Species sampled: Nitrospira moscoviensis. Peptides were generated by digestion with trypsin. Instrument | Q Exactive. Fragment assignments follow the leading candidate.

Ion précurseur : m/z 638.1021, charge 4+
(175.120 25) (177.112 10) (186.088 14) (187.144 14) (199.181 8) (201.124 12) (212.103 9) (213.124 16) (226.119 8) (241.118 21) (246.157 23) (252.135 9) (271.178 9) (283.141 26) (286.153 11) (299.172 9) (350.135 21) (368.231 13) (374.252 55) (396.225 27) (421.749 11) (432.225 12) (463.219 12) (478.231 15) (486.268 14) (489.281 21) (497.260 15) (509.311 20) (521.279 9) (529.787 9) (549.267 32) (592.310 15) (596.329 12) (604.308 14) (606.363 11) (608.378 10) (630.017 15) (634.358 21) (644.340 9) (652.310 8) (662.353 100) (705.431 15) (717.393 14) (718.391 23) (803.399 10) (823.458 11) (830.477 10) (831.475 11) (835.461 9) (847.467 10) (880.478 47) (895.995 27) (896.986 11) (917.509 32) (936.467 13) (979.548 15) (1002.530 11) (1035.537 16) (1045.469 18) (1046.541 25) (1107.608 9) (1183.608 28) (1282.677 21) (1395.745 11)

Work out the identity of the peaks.
y3 +ARK at 374.252, y4 +D at 489.281, y5 +D at 604.308, y6 +I at 717.393, y7 +L at 830.477, y8 +S at 917.509, y9 +E at 1046.541, y10 +H at 1183.608, y10++ at 592.310, y11 +V at 1282.677, y16++ at 847.467, y17++ +P at 895.995, y18+++ +P at 630.017, b4 at 478.231, b5 +A at 549.267, b6 +L at 662.353, b11++ at 521.279, b13++ +LI at 634.358, b6-H2O at 644.340, internal GGA at 186.088, internal SL at 201.124, internal PGG at 212.103, internal PPG at 252.135, internal PGGA at 283.141, internal GGAL at 299.172, internal AYD at 350.135, internal PGGAL at 396.225, internal YDAL at 463.219, internal PGGALI at 509.311

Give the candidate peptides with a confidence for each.
KAYDALPPGGALIVHESLIDDARK (confidence 0.99)